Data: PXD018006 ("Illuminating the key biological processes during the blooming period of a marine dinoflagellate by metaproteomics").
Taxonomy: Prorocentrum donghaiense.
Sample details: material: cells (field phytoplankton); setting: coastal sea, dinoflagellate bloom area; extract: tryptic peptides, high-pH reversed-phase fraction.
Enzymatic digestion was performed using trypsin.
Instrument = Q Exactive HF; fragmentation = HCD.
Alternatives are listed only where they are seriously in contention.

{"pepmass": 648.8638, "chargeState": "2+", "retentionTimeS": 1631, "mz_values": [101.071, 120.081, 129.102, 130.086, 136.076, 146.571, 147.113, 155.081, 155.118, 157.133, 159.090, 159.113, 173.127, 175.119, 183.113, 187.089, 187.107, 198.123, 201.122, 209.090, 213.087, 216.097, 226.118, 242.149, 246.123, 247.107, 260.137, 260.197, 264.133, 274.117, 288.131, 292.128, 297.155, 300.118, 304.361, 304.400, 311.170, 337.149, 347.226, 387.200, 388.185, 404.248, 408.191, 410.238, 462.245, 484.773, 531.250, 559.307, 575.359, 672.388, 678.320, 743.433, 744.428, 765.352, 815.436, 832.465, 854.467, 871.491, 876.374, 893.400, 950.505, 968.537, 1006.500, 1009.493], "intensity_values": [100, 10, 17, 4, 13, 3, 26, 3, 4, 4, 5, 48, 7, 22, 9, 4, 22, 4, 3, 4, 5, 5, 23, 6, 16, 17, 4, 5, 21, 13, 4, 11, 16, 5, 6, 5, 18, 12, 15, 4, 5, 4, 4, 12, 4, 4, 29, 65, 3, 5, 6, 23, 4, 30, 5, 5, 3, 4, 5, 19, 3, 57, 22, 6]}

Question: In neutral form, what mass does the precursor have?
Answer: The neutral mass is 1295.713 Da, from (m/z − 1.00728) × 2.

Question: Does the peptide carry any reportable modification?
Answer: No, none.

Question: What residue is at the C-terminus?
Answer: It is lysine (K).

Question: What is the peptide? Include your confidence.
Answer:
  ISQPQALPDSLK | 0.99

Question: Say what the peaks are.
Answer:
  101.071 imm(Q)
  129.102 y1-18
  130.086 y1-17
  147.113 y1
  173.127 a2
  183.113 b2-18
  201.122 b2
  260.197 y2
  297.155 internal PQA
  300.118 internal PDS
  311.170 b3-18
  347.226 y3
  410.238 internal PQAL
  484.773 y9(2+)
  559.307 y5
  672.388 y6
  743.433 y7
  854.467 y8-17
  871.491 y8
  950.505 b9
  968.537 y9

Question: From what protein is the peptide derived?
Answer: B30.2/SPRY domain-containing protein (PCOR1329_LOCUS26954, A0ABN9S6C9, Prorocentrum cordatum), residues 196 to 207.

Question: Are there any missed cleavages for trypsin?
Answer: There are none.